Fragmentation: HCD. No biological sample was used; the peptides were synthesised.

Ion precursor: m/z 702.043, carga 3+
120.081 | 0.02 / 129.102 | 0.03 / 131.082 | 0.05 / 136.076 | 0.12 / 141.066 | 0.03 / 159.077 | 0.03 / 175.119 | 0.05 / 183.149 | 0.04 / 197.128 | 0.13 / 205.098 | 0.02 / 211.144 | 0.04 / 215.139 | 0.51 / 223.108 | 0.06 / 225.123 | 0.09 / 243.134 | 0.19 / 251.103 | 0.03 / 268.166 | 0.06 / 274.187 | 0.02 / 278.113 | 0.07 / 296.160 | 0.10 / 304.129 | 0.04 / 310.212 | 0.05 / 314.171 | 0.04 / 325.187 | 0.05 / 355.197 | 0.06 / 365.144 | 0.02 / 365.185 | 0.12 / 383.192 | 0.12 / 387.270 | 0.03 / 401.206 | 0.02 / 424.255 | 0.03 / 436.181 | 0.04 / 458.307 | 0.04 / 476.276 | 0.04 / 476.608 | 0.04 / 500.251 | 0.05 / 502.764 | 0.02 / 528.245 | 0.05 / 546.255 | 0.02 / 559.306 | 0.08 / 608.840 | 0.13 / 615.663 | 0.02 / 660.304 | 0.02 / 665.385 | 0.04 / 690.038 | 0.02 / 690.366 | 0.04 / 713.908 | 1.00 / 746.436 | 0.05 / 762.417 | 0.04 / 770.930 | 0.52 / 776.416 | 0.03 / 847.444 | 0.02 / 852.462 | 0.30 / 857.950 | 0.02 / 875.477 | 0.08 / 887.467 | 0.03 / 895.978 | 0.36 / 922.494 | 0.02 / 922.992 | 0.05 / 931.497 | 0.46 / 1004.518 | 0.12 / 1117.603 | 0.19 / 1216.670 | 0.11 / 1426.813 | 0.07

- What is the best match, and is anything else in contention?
  ELASYNPIVLEEC[Carbamidomethyl]KALVR 0.99

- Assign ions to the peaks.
  y1: 175.12
y2: 274.19
y3: 387.27
y4: 458.31
y6: 746.44
y7: 875.48
y8: 1004.52
y8++: 502.76
y9: 1117.60
y9++: 559.31
y10: 1216.67
y10++: 608.84
y11++: 665.39
y12: 1426.81
y12++: 713.91
y13++: 770.93
y14++: 852.46
y15++: 895.98
y16++: 931.50
b2: 243.13
b3: 314.17
b4: 401.21
y13-NH3++: 762.42
y15-NH3++: 887.47
y16-H2O++: 922.49
y16-NH3++: 922.99
b2-H2O: 225.12
b3-H2O: 296.16
b4-H2O: 383.19
b5-H2O: 546.26
b6-H2O: 660.30
a2: 215.14
internal-AS-CO: 131.08
internal-AS-H2O: 141.07
internal-AS: 159.08
internal-PI-CO: 183.15
internal-PI: 211.14
internal-SY-CO: 223.11
internal-SY: 251.10
internal-YN: 278.11
internal-PIV: 310.21
internal-NPI: 325.19
internal-SYN: 365.14
internal-NPIV: 424.26
internal-ASYN: 436.18
Y immonium: 136.08

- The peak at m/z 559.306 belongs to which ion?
  It is y9++ at m/z 559.306: the last 9 residues (LEECKALVR), charge 2+.